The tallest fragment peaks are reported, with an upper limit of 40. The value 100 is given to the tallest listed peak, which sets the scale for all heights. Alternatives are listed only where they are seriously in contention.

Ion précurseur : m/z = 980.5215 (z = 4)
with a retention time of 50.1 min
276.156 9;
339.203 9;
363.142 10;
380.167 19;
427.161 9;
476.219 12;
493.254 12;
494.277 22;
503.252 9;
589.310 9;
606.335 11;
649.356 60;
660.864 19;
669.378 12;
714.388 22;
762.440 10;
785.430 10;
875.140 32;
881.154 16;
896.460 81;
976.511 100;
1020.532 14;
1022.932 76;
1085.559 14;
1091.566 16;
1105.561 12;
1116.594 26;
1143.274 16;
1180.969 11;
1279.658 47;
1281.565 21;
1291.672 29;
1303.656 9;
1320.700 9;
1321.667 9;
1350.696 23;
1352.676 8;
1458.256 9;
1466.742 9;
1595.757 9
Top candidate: QNHILKQPALGHPGQRPDKEPNLAYEPQLPYIEK (confidence 90%)
Modified residues: none
Elemental formula: C177H276N50O51
Calculated mass: 3918.0541 Da
Mass error: +0.7 ppm
Share of listed intensity explained: 43%
Bond coverage: 11 of 33
Source protein: Tight junction protein 1 (Tjp1, P39447)
Precursor neutral mass: 3918.057 Da
Peak annotations: {"649.356": "y_5", "1279.658": "y_10", "1291.672": "y_22^2", "1116.594": "y_9", "1350.696": "y_11", "494.277": "y_8^2", "380.167": "b_3", "660.864": "b_12-17^2", "493.254": "b_4", "669.378": "b_12^2", "476.219": "b_4-17", "606.335": "b_5", "762.440": "y_6", "363.142": "b_3-17", "1458.256": "b_26-17^2", "589.310": "b_5-17", "1320.700": "b_24^2", "503.252": "internal PYIE", "339.203": "internal PQL", "1466.742": "b_26^2", "276.156": "y_2"}

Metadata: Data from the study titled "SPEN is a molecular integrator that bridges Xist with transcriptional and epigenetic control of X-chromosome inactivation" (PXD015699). The material is from Mus musculus. Sample conditions: material: nuclear extract; extract: GFP-trap immunoprecipitate. The protease used was trypsin. Setup: Q Exactive HF-X, HCD.